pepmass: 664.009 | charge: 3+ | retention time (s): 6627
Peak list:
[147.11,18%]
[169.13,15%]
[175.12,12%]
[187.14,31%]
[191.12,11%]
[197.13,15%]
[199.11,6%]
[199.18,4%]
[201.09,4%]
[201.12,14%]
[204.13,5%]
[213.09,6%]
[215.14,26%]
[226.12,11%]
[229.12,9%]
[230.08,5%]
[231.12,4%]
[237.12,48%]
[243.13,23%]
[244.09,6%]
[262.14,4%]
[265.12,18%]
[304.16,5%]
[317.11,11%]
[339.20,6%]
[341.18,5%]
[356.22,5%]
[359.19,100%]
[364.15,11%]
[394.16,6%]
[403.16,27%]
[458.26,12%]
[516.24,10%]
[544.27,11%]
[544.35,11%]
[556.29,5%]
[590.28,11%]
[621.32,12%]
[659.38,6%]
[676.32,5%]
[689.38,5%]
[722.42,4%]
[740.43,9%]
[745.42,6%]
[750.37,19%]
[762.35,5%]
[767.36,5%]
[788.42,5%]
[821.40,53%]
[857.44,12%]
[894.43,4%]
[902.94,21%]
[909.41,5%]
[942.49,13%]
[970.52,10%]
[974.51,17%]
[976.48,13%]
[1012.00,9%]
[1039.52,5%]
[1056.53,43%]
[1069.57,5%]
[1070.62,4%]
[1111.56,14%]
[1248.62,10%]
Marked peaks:
* 147.11 = y1
* 262.14 = y2
* 359.19 = y3
* 458.26 = y4
* 621.32 = y5
* 750.37 = y6
* 821.40 = y7
* 740.43 = b7
* 942.49 = b9
* 1056.53 = b10
* 341.18 = y3-H2O
* 199.11 = b2-NH3
* 722.42 = b7-H2O
* 1039.52 = b10-NH3
* 317.11 = SDN internal
* 339.20 = PQL internal
* 364.15 = AEY internal
Peptide: KSPQLSVSDNIAEYVPDK
Probability: 0.99
Calculated monoisotopic mass: 1989.0055 Da
Intensity explained: 39%
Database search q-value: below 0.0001
Protein: Uncharacterized protein RSN1 (RSN1, Q03516)
Location: 266-283
Residues the ladder does not order: K1-V7, S8-D9

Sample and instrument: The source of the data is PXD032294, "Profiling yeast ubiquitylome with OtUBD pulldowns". Taxonomy: Saccharomyces cerevisiae. The sample: material: whole cell lysate, affinity pulldown eluate; medium: YPD; time: mid-exponential phase. The digestion used trypsin. Acquired on Q Exactive.